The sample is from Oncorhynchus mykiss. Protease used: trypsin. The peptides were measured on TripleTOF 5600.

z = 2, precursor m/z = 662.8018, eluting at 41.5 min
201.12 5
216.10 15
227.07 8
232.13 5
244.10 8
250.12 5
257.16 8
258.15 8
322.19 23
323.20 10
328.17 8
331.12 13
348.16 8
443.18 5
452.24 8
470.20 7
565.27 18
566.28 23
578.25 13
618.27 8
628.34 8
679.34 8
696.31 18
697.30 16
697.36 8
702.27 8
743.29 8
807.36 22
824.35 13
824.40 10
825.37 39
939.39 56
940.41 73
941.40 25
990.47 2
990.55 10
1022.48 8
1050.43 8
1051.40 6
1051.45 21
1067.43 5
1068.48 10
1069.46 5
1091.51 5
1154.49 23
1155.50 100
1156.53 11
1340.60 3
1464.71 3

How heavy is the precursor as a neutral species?
The neutral mass is 1323.589 Da, from (m/z − 1.00728) × 2.

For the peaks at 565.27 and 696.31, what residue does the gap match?
Subtraction gives 131.04, which matches the residue mass of methionine (M) (131.04).

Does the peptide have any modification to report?
No modification to report.

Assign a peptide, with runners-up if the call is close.
GISQDQMNEFR
Match confidence: 0.99
Alternatives: n/a

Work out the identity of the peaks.
- b3, 258.15
- y2, 322.19
- internal-SQD, 331.12
- y7^2+, 470.20
- y4, 565.27
- y5, 696.31
- b7-NH3, 743.29
- y7, 939.39
- y8-NH3, 1050.43
- y9, 1154.49

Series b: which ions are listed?
b3.

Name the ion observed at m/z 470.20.
m/z 470.20 is identified as y7^2+, representing the last 7 residues (DQMNEFR), charge 2+.